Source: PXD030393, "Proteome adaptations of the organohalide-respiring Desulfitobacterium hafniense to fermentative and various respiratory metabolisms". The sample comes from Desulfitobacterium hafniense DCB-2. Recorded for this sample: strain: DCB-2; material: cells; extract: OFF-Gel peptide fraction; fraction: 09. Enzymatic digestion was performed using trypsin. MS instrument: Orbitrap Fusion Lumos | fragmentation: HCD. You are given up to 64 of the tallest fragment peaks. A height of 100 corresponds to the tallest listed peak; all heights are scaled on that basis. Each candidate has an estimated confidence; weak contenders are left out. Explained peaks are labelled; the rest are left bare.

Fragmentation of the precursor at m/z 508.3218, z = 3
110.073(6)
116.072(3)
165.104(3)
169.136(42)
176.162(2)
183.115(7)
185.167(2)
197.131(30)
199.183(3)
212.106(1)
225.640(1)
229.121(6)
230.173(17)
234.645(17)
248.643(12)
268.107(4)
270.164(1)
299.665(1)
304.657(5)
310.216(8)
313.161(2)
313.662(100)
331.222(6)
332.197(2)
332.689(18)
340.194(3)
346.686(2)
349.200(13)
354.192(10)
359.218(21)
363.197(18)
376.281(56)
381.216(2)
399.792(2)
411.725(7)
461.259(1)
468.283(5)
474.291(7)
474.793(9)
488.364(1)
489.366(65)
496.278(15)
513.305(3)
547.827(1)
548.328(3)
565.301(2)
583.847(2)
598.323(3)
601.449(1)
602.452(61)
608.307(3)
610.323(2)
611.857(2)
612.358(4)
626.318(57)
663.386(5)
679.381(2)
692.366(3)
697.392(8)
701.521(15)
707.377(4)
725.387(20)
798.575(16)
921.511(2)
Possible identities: unidentified